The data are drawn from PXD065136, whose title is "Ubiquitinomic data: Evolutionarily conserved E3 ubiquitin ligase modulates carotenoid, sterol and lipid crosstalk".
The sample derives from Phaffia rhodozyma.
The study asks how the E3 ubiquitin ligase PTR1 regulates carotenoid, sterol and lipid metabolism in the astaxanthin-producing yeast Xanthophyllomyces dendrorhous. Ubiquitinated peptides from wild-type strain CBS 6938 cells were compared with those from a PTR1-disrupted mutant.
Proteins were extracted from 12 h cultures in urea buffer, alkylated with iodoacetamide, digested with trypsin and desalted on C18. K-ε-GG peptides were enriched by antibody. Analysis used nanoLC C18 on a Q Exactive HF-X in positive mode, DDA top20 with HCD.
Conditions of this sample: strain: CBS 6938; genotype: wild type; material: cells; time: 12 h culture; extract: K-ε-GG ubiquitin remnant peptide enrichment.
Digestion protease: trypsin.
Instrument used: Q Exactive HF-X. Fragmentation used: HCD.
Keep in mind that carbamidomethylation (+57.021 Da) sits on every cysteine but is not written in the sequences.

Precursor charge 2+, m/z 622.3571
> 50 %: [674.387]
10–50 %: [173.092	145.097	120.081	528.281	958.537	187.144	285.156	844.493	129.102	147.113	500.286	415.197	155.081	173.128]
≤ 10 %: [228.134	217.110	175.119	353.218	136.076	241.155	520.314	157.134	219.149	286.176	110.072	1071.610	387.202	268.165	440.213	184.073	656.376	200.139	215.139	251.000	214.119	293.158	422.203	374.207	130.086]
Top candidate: TALNGLPGPYIK
Posterior probability: 0.99
Other candidates: none
Modified residues: none; Precursor mass error: +1.9 ppm; Cleavages seen: 6 of 11; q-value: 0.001; Source protein: Inosine triphosphate pyrophosphatase (A0A0F7SQZ7); Position in protein: 75-86; Cleavage: one end was not made by the enzyme
Peak labels: {"y1": 147.113, "y4": 520.314, "y6": 674.387, "y8": 844.493, "y9": 958.537, "y10": 1071.610, "b2": 173.092, "b3": 286.176, "y1-18": 129.102, "y1-17": 130.086, "b2-18": 155.081, "b3-18": 268.165, "b5-17": 440.213, "a2": 145.097, "int. LN-28": 200.139, "int. LN": 228.134, "int. LNG": 285.156, "int. PYI": 374.207, "int. PGPY": 415.197, "int. PGPYI": 528.281, "immonium Y": 136.076}